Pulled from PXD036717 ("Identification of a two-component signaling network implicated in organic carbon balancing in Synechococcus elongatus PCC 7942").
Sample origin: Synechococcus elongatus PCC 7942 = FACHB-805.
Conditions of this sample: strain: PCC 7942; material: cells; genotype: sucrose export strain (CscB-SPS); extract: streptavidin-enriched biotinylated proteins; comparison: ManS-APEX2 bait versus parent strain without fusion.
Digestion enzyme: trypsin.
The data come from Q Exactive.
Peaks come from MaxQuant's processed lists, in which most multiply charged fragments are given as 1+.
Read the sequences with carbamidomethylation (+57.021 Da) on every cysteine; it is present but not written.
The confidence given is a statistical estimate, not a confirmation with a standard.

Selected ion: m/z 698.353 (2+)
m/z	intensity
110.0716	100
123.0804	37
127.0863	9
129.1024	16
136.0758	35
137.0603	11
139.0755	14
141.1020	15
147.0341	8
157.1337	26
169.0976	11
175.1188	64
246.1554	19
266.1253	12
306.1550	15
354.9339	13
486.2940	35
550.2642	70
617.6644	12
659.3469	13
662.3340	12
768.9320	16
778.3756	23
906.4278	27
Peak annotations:
  175.12 y1 +R
  550.26 y4 +YPD
  778.38 y6 +LD
  906.43 y7 +Q
  157.13 a2
  141.10 internal-AP-CO
  169.10 internal-AP
  266.13 internal-HQ
  306.16 internal-PAH
  110.07 imm H
  136.08 imm Y
Candidate sequences:
1. LAPAHQLDYPDR: fairly confident
Molecular formula: C62H94N18O19; Bond coverage: 4 of 11; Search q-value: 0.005; Neutral mass: 1394.691 Da